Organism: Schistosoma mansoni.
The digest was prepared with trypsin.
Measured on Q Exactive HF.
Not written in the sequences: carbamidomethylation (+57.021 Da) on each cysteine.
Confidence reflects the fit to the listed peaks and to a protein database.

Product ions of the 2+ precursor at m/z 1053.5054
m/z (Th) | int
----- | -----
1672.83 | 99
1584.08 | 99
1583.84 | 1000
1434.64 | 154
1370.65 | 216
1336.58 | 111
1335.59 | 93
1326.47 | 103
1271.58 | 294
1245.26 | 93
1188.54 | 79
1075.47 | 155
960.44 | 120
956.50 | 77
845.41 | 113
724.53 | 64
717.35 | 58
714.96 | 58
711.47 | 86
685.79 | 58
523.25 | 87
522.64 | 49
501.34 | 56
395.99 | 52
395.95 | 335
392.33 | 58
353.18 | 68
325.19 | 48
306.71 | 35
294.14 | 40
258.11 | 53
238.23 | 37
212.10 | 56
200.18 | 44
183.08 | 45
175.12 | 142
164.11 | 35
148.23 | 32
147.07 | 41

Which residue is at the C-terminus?
Arginine (R).

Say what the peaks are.
y1+ +R (175.12), y6+ (717.35), y7+ +Q (845.41), y8+ +D (960.44), y9+ +D (1075.47), y10+ +L (1188.54), y11+ +M[Oxidation] (1335.59), y12+ +V (1434.64), b3+ +EAG (258.11), y11-CH4SO+ (1271.58), y12-CH4SO+ (1370.65), b2-H2O+ (183.08), b4-H2O+ (353.18)

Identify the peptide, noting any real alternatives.
EAGISTLVM[Oxidation]LDDQGEQLDR [confident, 99%]

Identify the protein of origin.
Synaptosomal-associated protein (A0A5K4ECB9), residues 58 to 76; it is shared, with other genes numbering 1.

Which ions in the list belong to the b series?
b3.

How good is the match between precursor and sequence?
Against the calculated m/z of 1053.5046, the error is +0.8 ppm.